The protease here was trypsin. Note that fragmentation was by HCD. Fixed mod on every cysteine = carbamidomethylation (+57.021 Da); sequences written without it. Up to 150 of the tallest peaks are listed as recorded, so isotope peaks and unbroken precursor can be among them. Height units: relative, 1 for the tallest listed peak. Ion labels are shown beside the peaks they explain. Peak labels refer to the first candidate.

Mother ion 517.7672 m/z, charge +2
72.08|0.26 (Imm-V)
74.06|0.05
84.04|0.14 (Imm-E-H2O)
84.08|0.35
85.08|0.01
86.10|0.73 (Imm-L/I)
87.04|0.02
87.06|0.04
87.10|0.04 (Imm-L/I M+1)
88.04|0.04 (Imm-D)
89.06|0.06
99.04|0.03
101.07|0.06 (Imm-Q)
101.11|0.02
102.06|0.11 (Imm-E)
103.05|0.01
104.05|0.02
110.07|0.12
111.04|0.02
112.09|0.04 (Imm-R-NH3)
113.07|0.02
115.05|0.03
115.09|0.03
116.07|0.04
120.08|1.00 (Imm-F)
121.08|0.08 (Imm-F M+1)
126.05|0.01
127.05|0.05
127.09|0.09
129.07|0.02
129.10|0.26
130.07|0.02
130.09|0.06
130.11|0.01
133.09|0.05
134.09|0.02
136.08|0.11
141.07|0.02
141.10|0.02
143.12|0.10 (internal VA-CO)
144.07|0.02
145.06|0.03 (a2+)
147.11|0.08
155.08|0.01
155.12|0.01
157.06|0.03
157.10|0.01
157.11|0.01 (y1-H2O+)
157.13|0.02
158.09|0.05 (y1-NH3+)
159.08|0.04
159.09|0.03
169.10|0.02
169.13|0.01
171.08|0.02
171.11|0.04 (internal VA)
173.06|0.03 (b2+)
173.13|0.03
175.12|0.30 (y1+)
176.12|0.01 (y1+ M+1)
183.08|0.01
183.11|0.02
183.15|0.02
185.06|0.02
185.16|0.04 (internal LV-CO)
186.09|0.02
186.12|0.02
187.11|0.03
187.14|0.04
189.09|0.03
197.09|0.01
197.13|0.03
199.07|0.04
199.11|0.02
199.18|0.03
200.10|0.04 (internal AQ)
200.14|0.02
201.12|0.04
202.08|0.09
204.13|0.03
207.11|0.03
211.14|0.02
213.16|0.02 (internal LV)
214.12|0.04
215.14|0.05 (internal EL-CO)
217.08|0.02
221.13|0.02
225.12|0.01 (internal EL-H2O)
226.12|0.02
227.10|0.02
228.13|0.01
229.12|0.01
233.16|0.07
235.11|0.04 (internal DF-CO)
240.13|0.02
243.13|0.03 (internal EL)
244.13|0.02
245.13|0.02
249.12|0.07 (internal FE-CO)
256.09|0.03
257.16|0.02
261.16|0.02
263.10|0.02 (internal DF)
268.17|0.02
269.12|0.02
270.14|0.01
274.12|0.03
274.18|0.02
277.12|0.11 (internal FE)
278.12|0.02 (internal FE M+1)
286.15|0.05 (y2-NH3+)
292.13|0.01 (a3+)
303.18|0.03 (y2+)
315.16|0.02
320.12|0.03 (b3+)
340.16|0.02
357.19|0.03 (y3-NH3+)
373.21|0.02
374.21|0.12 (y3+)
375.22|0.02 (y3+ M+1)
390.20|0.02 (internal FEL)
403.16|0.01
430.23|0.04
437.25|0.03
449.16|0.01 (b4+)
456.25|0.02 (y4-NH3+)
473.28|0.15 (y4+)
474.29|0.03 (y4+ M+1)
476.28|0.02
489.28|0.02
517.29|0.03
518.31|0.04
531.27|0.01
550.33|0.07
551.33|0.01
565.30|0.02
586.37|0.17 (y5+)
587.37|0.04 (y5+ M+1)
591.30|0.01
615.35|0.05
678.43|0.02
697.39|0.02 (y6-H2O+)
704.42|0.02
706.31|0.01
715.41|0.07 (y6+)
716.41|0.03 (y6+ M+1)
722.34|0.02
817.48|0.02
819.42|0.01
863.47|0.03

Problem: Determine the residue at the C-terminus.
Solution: R, that is, arginine.

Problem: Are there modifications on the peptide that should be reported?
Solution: None.

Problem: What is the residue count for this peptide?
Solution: Residues: 9.

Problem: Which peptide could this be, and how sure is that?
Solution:
  GDFELVAQR - 99%